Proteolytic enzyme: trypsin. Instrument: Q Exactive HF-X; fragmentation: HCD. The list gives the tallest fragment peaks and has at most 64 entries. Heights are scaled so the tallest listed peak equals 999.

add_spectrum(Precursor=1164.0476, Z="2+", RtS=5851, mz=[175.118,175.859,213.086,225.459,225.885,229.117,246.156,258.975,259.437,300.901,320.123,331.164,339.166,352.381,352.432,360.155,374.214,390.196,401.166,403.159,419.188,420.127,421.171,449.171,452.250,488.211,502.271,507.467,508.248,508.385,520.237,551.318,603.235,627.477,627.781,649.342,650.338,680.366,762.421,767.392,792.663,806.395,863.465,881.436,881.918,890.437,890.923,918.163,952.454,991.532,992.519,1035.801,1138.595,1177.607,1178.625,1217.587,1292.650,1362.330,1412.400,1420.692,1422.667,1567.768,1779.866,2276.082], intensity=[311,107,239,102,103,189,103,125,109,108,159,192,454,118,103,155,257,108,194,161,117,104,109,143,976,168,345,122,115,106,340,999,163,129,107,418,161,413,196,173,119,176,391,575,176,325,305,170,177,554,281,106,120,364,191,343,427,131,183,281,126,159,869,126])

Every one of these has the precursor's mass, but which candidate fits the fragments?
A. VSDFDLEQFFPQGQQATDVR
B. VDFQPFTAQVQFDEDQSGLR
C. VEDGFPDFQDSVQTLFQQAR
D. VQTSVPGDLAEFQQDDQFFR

(C)
Compare the matched b and y ions: 1 for A, 1 for B, 15 for C and 1 for D.

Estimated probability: 99%
Fragment matches:
  175.12 y1
  229.12 b2
  246.16 y2
  320.12 int(DGF)
  360.16 int(FPD)
  374.21 y3
  401.17 b4
  488.21 int(PDFQ)
  502.27 y4
  603.24 int(PDFQD)
  649.34 y5
  762.42 y6
  863.47 y7
  881.44 y15-H2O 2+
  881.92 y15-NH3 2+
  890.44 y15 2+
  991.53 y8
  1292.65 y11
  1420.69 y12
  1567.77 y13
  1779.87 y15